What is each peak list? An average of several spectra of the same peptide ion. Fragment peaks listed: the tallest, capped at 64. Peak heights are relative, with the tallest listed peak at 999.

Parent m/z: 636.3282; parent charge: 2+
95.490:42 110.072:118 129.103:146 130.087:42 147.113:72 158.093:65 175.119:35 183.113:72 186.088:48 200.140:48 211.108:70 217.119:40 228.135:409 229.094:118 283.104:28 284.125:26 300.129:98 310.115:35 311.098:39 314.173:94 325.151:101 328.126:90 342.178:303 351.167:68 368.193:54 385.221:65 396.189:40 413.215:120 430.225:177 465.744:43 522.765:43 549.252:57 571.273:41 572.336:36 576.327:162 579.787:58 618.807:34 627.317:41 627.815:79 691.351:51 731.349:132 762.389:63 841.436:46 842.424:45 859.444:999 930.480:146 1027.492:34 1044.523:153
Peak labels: y1-H2O 129.103, y1-NH3 130.087, y1 147.113, internal NA-CO 158.093, internal NA 186.088, a2 200.140, b2-NH3 211.108, b2 228.135, internal NN 229.094, internal PAD 284.125, internal NNA 300.129, b3-NH3 325.151, b3 342.178, a4 385.221, b4-NH3 396.189, b4 413.215, y7(2+) 430.225, y8(2+) 465.744, y9(2+) 522.765, y10-NH3(2+) 571.273, y4 576.327, y10(2+) 579.787, prec-NH3(2+) 627.815, y5 691.351, y6 762.389, y7-H2O 841.436, y7-NH3 842.424, y7 859.444, y8 930.480, y9-NH3 1027.492, y9 1044.523
Candidate: LNNAPADSWRK
Confidence in the match: 0.99
Modifications: none
Molecular formula: C55H86N18O17
From protein: Protein YhgF (yhgF, P46837)
Protein positions: 266-276
Organism: Escherichia coli

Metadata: The sample is from Escherichia coli. Fragmentation: HCD.